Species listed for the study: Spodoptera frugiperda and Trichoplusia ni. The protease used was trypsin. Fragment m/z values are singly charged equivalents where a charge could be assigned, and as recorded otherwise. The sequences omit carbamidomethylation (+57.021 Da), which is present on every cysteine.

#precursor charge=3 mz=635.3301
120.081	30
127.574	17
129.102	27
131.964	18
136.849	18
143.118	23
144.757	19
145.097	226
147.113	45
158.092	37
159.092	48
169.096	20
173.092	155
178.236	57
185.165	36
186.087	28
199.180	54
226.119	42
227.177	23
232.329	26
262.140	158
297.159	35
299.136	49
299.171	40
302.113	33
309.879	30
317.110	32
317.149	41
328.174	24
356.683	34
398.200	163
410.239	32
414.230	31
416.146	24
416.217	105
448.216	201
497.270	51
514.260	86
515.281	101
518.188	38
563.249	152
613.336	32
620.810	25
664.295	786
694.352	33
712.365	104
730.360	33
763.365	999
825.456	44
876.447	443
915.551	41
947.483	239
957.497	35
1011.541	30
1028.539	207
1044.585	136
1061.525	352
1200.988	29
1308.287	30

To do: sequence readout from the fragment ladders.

A neutral mass of 1902.968 Da follows from the precursor at m/z 635.3301 with charge 3+.

For the y series, read from the C-terminus and start from water plus a proton (19.018):
y1 147.113: +128.095 = K
y2 262.140: +115.027 = D
y3 448.216: +186.076 = W
y4 563.249: +115.033 = D
y5 664.295: +101.046 = T
y6 763.365: +99.070 = V
y7 876.447: +113.082 = L/I
y8 947.483: +71.036 = A
y9 1061.525: +114.042 = N
Delta mass, final y ion to intact peptide (MH+): 842.45 = an unresolved gap

b-ion series, N-terminus onward, starting at 1.007 (a proton):
b2 173.092: +172.085 = a mass that would fit A + T
b4 317.149: +144.057 = a mass that would fit G + S
b5 416.217: +99.068 = V
b6 515.281: +99.064 = V
b ion 730.360: +215.079 = a mass that would fit N + T, or Q + S
b ion 957.497: +227.137 = a mass that would fit A + R, or L/I + N, or Q + V
b ion 1028.539: +71.042 = A

The complement of y 1061.525 lies 113.10 from b 730.360: L/I

The steps fix <172.085><144.057>VV<215.079>LNALVTDWDK, where a mass stands for residues that they leave open. L = Leu or Ile.

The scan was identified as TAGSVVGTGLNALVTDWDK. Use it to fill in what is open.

- TA: calculated 172.085, observed 172.085
- GS: calculated 144.053, observed 144.057
- GTG: calculated 215.091, observed 215.079
Total: 1902.969 Da calculated, 1902.968 Da from the precursor.

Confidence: 99%
Fragment matches:
129.10,y1-18
145.10,a2
147.11,y1
158.09,int NA-28
159.09,Imm-W
173.09,b2
186.09,int NA
262.14,y2
299.14,b4-18
299.17,int LNA
302.11,int DW
317.15,b4
398.20,b5-18
416.22,b5
448.22,y3
497.27,b6-18
515.28,b6
518.19,int TDWD
563.25,y4
664.30,y5
712.37,b9-18
730.36,b9
763.37,y6
825.46,b10-18
876.45,y7
947.48,y8
957.50,b11
1028.54,b12
1061.53,y9